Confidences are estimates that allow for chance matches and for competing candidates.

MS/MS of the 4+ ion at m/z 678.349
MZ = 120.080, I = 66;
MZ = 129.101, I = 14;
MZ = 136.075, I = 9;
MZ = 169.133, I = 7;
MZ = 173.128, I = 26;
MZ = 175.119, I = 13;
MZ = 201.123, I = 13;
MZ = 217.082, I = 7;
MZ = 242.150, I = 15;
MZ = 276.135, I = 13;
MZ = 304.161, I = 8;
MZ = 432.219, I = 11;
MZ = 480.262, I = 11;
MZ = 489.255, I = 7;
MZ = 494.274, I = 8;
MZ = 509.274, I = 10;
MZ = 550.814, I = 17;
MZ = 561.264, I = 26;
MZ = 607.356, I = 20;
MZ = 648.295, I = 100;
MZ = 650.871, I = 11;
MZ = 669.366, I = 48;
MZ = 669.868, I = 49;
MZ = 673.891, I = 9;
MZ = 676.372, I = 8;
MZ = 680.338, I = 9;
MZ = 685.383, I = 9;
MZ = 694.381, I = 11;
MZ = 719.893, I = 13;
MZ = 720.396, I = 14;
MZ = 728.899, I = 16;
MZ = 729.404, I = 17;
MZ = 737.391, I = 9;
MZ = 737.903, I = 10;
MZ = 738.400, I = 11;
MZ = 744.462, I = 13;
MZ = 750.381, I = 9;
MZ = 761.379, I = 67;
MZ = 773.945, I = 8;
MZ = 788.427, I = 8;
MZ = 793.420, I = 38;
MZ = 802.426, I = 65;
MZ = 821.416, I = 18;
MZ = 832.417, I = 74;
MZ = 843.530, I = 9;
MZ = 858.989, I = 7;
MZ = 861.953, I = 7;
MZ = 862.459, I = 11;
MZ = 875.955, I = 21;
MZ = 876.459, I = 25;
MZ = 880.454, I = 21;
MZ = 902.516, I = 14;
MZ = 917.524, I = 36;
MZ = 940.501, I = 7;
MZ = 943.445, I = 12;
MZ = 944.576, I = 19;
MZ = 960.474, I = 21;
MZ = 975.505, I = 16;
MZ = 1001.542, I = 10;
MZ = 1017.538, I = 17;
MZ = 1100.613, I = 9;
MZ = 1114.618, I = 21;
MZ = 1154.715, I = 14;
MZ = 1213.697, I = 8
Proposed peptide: AKETAHVHLLLSSSEFQALSEQER (confidence 0.99)
Modified residues: none; Elemental formula: C117H188N34O40; Monoisotopic mass: 2709.3722 Da; Matched intensity: 64%; Bonds covered: 17 of 23; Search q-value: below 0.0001; From protein: Sas10 C-terminal domain-containing protein (TGME49_316900, S8EQE2); Organism: Toxoplasma gondii; Observed mass: 2709.367 Da; Order not shown by the fragments: K2-V7, H8-L9
Ion assignments: 120.080 [immonium F]; 173.128 [LS-CO internal]; 175.119 [y1]; 201.123 [LS internal]; 217.082 [SE internal]; 276.135 [FQ internal]; 304.161 [y2]; 432.219 [y3]; 494.274 [b9++]; 550.814 [b10++]; 561.264 [y4]; 607.356 [b11++]; 648.295 [y5]; 650.871 [b12++]; 685.383 [b13-H2O++]; 694.381 [b13++]; 728.899 [b14-H2O++]; 729.404 [b14-H2O++ isotope]; 737.391 [b7]; 737.903 [b14++]; 738.400 [b14++ isotope]; 761.379 [y6]; 793.420 [b15-H2O++]; 802.426 [b15++]; 832.417 [y7]; 875.955 [b16++]; 876.459 [b16++ isotope]; 880.454 [y23+++]; 943.445 [y8-NH3]; 960.474 [y8]; 975.505 [b18++]; 1100.613 [b10]; 1213.697 [b11]

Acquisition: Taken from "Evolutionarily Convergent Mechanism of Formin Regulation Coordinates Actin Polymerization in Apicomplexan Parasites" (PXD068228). The sample was taken from Toxoplasma gondii ME49. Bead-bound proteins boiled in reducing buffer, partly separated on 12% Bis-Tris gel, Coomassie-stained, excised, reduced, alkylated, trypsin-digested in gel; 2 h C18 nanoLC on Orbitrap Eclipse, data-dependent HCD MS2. The sample: strain: ME49; extract: in-gel tryptic digest. Digested with trypsin. Data acquired on Orbitrap Eclipse.